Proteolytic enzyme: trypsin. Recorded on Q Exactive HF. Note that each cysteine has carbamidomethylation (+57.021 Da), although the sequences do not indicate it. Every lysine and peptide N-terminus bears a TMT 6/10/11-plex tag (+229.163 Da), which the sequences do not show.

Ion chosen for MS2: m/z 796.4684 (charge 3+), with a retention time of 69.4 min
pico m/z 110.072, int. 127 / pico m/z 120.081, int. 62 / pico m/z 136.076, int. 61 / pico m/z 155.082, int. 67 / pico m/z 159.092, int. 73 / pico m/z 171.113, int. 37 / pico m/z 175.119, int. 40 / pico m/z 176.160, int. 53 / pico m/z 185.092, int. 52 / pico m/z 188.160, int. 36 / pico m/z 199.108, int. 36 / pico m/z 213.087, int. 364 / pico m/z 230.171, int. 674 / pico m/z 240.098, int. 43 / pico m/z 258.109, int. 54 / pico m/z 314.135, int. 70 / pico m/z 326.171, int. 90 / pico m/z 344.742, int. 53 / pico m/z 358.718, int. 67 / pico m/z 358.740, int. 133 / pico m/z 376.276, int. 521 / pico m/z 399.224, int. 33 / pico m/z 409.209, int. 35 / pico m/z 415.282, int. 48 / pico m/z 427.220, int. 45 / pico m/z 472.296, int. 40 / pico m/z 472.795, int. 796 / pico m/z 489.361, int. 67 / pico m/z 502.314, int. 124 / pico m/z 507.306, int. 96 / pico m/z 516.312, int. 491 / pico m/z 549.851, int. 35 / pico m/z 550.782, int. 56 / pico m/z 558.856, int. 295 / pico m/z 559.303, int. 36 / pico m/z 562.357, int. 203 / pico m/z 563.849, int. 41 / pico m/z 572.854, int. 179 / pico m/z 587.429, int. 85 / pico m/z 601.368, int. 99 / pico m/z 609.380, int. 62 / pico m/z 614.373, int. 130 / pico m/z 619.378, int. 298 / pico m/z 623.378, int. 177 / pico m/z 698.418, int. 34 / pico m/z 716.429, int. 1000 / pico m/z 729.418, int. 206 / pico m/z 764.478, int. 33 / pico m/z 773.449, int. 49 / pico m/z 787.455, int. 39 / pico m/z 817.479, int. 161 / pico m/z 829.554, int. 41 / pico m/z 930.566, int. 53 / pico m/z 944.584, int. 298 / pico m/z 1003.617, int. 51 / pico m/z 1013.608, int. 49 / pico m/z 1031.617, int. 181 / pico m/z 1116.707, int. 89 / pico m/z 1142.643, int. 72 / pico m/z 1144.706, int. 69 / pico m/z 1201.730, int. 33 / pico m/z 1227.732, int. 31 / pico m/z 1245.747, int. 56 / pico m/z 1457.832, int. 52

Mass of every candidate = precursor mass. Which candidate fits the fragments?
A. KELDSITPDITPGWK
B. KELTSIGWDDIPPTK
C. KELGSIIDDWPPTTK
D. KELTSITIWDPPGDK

(A)

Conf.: 0.99
Annotated peaks:
int. PG: 155.082
imm(W): 159.092
int. TP-CO: 171.113
int. PD-CO: 185.092
int. TP: 199.108
int. PD: 213.087
tag ion: 230.171
int. TPD: 314.135
int. PDI: 326.171
y_4^2: 358.718
b_2^2: 358.740
y_1: 376.276
int. SITP: 399.224
b_3^2: 415.282
int. ITPD: 427.220
b_4^2: 472.795
b_5-H2O^2: 507.306
b_5^2: 516.312
y_2: 562.357
b_6-H2O^2: 563.849
b_6^2: 572.854
b_1: 587.429
y_3-H2O: 601.368
b_7-H2O^2: 614.373
y_3: 619.378
b_7^2: 623.378
y_4-H2O: 698.418
y_4: 716.429
b_9^2: 729.418
y_5: 817.479
b_3: 829.554
y_6: 930.566
b_4: 944.584
a_5: 1003.617
b_5-H2O: 1013.608
b_5: 1031.617
a_6: 1116.707
y_8: 1142.643
b_6: 1144.706
b_7-H2O: 1227.732
b_7: 1245.747
b_9: 1457.832